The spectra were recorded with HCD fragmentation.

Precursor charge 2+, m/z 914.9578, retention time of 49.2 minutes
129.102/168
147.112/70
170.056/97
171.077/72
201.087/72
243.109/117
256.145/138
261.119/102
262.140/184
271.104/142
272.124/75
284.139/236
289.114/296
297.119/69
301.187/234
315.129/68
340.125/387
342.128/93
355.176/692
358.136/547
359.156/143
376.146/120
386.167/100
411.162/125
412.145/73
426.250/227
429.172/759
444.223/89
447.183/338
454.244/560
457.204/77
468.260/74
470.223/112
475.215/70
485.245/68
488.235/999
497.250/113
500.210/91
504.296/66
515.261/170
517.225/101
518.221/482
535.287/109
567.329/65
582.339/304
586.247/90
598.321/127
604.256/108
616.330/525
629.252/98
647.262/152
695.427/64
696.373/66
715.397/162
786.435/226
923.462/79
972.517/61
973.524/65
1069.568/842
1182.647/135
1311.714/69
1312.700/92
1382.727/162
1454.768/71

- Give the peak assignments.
  129.102 [y1-H2O+] | 147.112 [y1+] | 170.056 [b2-H2O+] | 201.087 [internal AE] | 256.145 [internal PW-CO] | 261.119 [a3+] | 262.140 [y2+] | 271.104 [b3-H2O+] | 272.124 [internal AAE] | 284.139 [internal PW] | 289.114 [b3+] | 342.128 [internal PED] | 355.176 [internal PWA] | 358.136 [b4-H2O+] | 359.156 [internal SAAE] | 376.146 [b4+] | 429.172 [b5-H2O+] | 447.183 [b5+] | 454.244 [internal PWAV] | 468.260 [internal LPWA] | 470.223 [y4-H2O+] | 488.235 [y4+] | 500.210 [b6-H2O+] | 518.221 [b6+] | 535.287 [y9++] | 582.339 [internal PWAVK] | 598.321 [y5-H2O+] | 616.330 [y5+] | 629.252 [b7-H2O+] | 647.262 [b7+] | 715.397 [y6+] | 786.435 [y7+] | 972.517 [y8+] | 973.524 [y8+ iso1] | 1069.568 [y9+] | 1182.647 [y10+] | 1382.727 [y12+]

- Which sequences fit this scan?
  (+43.01)-SGTSAAELPWAVKPEDK
Match confidence: 0.99

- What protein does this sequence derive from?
  Epidermal growth factor receptor substrate 15 (EPS15, P42566), residues 113 to 129.